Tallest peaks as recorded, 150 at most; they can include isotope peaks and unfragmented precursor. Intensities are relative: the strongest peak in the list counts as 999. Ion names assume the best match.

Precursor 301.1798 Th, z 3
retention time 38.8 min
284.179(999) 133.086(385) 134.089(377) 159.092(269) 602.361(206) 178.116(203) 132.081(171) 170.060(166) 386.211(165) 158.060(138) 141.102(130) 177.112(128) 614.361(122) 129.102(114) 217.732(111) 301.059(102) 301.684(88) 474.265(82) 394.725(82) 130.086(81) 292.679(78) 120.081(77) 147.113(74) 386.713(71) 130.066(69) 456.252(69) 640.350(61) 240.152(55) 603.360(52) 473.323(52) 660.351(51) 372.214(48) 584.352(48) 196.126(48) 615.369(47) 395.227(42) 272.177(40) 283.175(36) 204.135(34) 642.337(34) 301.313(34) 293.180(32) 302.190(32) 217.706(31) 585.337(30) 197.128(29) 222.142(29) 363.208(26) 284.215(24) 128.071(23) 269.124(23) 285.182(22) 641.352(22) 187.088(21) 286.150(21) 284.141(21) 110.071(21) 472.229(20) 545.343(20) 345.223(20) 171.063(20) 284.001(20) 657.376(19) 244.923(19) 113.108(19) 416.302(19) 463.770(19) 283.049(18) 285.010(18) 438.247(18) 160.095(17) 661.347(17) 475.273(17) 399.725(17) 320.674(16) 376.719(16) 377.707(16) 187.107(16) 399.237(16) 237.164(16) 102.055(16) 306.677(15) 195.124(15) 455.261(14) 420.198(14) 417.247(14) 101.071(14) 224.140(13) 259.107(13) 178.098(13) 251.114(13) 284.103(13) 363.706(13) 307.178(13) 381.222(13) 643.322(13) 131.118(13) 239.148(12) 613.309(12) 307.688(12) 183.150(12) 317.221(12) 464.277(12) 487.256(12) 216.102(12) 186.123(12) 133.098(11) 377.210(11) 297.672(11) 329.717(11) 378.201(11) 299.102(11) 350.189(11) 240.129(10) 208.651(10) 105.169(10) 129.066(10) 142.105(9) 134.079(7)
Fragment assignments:
147.113	y_1
204.135	y_2
317.221	y_3
473.323	y_4
237.164	y_4^2
602.361	y_5
394.725	y_6^2
129.102	y_1-H2O
130.086	y_1-NH3
186.123	y_2-H2O
187.107	y_2-NH3
584.352	y_5-H2O
585.337	y_5-NH3
292.679	y_5-H2O^2
386.211	y_6-NH3^2
272.177	a_2
381.222	int. ERL-H2O
399.237	int. ERL
472.229	int. WER
102.055	immonium E
159.092	immonium W
160.095	immonium W iso1
293.180	y_5-H2O^2 iso1
386.713	y_6-NH3^2 iso1
395.227	y_6^2 iso1
603.360	y_5 iso1
Proposed peptide: LWERLGK (confidence 99%)
Modifications: none
Formula: C42H68N12O10
Calculated mass: 900.5181 Da
Intensity explained: 25%
Backbone bonds with an ion: 6 of 6
Protein's organism: Mus musculus

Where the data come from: Species of origin: Mus musculus. The sample: strain: C57BL/10J; extract: SDS lysate, MED FASP LysC and trypsin digest. Cleaved with trypsin. The fragmentation method was HCD, and the measurements were made on Q Exactive HF.